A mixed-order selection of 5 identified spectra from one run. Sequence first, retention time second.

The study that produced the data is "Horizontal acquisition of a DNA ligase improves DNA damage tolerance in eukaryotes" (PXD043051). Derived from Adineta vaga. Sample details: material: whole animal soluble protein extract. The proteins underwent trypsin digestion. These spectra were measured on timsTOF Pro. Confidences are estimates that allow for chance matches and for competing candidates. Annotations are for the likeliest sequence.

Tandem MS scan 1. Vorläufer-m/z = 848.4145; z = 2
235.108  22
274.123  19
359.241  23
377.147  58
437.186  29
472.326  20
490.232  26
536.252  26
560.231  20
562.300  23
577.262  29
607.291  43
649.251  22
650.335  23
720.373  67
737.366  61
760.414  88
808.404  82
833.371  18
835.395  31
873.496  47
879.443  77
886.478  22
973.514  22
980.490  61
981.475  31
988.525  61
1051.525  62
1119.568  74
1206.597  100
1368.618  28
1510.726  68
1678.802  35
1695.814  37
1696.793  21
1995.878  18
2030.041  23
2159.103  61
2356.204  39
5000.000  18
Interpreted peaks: 359.241: y3 +AIR, 472.326: y4 +L, 760.414: y6 +C[Carbamidomethyl]Q, 873.496: y7 +I, 988.525: y8 +D, 1119.568: y9 +M, 1206.597: y10 +S, 377.147: b3 +DFN, 490.232: b4 +L, 577.262: b5 +S, 560.231: b5-NH3, 235.108: a2, 1695.814: parent
Best match: DFNLSMDIC[Carbamidomethyl]QLAIR, 99%
Elution time: 88.5 minutes

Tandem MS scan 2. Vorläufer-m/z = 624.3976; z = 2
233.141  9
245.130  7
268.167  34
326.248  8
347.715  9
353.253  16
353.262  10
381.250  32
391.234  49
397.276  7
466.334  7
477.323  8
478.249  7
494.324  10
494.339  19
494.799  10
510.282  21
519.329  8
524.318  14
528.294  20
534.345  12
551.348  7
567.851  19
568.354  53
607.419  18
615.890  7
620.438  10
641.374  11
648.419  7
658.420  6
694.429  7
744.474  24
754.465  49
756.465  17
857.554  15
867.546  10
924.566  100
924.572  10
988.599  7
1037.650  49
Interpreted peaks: 391.234: y3 +PFK, 528.294: y4 +H, 641.374: y5 +I, 754.465: y6 +L, 867.546: y7 +I, 924.566: y8 +G, 1037.650: y9 +L, 519.329: y9²⁺, 567.851: y10²⁺ +P, 381.250: b4, 494.339: b5 +I, 607.419: b6 +L, 857.554: b8 +IH, 551.348: b10²⁺ +PF, 510.282: y4-H2O, 353.253: a4, 615.890: parent-NH3²⁺, 245.130: int(PF), 268.167: int(PLG)
Best match: LPLGILIHPFK, 99%
Elution time: 72.1 minutes

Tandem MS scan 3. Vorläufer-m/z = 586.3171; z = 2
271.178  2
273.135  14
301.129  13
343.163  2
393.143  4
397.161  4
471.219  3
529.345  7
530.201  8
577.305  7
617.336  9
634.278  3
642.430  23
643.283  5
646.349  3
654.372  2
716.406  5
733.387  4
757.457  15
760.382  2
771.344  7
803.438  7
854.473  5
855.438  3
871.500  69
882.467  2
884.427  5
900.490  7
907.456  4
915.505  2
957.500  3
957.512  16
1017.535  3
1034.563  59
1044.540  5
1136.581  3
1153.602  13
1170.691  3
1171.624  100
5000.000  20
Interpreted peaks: 529.345: y4, 642.430: y5 +I, 757.457: y6 +D, 871.500: y7 +N, 1034.563: y8 +Y, 301.129: b2 +HY, 530.201: b4 +ND, 643.283: b5 +I, 771.344: b6 +Q, 884.427: b7 +I, 271.178: y2-NH3, 854.473: y7-NH3, 1017.535: y8-NH3, 397.161: b3-H2O, 273.135: a2, 577.305: parent-H2O²⁺, 1171.624: parent, 343.163: int(NDI), 393.143: int(YND), 471.219: int(NDIQ)
Best match: HYNDIQILR, 99%
Elution time: 32.0 minutes

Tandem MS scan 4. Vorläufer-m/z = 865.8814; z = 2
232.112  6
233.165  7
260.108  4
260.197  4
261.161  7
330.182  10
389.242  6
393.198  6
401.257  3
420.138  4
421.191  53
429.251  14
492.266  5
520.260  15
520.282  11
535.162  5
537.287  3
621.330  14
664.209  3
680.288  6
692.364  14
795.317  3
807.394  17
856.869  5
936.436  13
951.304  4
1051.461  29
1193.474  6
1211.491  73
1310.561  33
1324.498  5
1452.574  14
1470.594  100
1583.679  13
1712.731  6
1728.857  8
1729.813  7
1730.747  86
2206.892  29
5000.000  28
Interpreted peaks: 260.197: y2 +LK, 389.242: y3 +E, 520.282: y4 +M, 621.330: y5 +T, 692.364: y6 +A, 807.394: y7 +D, 936.436: y8 +E, 1051.461: y9 +D, 1310.561: y11 +VC[Carbamidomethyl], 1470.594: y12 +C[Carbamidomethyl], 1583.679: y13 +L, 261.161: b2 +FL, 421.191: b3 +C[Carbamidomethyl], 520.260: b4 +V, 680.288: b5 +C[Carbamidomethyl], 795.317: b6 +D, 1452.574: y12-H2O, 1324.498: b11-H2O, 233.165: a2, 393.198: a3, 492.266: a4, 856.869: parent-H2O²⁺, 1730.747: parent, 232.112: int(C[Carbamidomethyl]V-CO), 260.108: int(C[Carbamidomethyl]V), 420.138: int(C[Carbamidomethyl]VC[Carbamidomethyl]), 535.162: int(C[Carbamidomethyl]VC[Carbamidomethyl]D)
Best match: FLC[Carbamidomethyl]VC[Carbamidomethyl]DEDATMELK, 99%
Elution time: 62.0 minutes

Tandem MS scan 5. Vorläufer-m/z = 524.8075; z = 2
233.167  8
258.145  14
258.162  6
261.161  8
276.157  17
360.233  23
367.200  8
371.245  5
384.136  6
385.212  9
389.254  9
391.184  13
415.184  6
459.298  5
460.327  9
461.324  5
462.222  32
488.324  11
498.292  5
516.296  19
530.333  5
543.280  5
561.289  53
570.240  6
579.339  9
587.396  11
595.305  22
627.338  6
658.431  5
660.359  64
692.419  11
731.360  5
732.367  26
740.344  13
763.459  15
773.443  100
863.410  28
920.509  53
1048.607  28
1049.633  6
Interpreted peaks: 276.157: y2 +EK, 391.184: y3 +D, 462.222: y4 +A, 561.289: y5 +V, 660.359: y6 +V, 920.509: y8 +FI, 389.254: b3 +KFI, 488.324: b4 +V, 587.396: b5 +V, 658.431: b6 +A, 258.145: y2-H2O, 543.280: y5-H2O, 258.162: b2-H2O, 371.245: b3-H2O, 460.327: a4, 516.296: parent-NH3²⁺, 1048.607: parent, 233.167: int(FI-CO), 261.161: int(FI), 360.233: int(FIV), 385.212: int(VVAD), 415.184: int(VADE), 459.298: int(FIVV)
Best match: KFIVVADEK, 99%
Probable second peptide in the scan: SVMHDLGYK (2+, m/z 525.26): 367.200: y3, 570.240: b5, 732.367: y6, 740.344: b7, 863.410: y7
Elution time: 22.4 minutes